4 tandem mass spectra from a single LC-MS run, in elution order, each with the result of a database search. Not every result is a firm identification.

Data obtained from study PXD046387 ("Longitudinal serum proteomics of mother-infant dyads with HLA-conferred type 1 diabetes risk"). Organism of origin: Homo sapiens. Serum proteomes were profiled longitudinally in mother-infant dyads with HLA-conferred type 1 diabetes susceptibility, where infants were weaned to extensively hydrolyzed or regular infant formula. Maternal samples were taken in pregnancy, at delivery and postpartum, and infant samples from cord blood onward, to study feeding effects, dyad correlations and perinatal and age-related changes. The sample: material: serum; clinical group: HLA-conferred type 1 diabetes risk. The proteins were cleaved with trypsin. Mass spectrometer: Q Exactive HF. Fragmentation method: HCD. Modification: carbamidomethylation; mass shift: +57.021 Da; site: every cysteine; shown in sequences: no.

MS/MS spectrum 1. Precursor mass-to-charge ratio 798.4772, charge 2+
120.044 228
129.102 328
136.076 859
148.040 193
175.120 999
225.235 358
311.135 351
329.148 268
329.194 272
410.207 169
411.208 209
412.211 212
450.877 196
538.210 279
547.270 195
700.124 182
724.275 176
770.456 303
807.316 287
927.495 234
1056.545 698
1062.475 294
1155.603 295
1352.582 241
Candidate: unidentified

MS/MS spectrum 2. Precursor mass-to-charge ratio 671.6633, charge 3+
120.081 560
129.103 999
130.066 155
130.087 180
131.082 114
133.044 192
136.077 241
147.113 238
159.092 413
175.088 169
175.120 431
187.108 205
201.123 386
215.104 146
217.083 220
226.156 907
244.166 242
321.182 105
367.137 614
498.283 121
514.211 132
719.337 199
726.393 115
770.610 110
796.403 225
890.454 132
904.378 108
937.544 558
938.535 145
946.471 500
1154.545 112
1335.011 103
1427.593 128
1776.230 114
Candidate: no peptide assigned

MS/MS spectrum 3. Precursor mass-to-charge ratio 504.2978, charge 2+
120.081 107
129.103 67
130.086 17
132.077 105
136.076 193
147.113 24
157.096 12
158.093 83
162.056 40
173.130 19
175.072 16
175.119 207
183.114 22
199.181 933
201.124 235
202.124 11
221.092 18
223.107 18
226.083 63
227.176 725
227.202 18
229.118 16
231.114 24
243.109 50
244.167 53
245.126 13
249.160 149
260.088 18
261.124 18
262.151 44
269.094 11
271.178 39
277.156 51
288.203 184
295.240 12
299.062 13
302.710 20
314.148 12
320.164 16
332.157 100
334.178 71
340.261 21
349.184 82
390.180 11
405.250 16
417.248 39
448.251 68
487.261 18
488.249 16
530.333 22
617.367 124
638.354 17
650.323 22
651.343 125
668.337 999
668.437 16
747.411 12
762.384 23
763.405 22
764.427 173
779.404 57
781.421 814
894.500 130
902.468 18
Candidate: ILLTFSTGR
Certainty: uncertain, 45%
Competing matches: anything else, uncertain, 55%
Ion assignments: 120.081 [imm. F] | 158.093 [y1-NH3] | 175.119 [y1] | 199.181 [a2] | 227.176 [b2] | 340.261 [b3] | 650.323 [y6-H2O] | 668.337 [y6] | 763.405 [y7-H2O] | 781.421 [y7] | 894.500 [y8]

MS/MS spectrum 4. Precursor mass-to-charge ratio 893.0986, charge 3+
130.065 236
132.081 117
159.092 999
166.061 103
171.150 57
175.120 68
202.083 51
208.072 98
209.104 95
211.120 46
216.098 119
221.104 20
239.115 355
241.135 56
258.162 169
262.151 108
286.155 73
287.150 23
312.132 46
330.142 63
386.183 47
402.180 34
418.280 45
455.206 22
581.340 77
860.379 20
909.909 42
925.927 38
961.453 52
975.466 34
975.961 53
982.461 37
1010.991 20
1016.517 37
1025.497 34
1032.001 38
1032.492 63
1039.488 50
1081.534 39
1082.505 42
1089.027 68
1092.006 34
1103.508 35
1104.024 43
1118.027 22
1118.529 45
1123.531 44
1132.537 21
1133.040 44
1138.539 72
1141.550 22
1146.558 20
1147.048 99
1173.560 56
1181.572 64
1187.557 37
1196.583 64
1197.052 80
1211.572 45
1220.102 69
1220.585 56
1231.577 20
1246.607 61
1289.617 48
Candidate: unassigned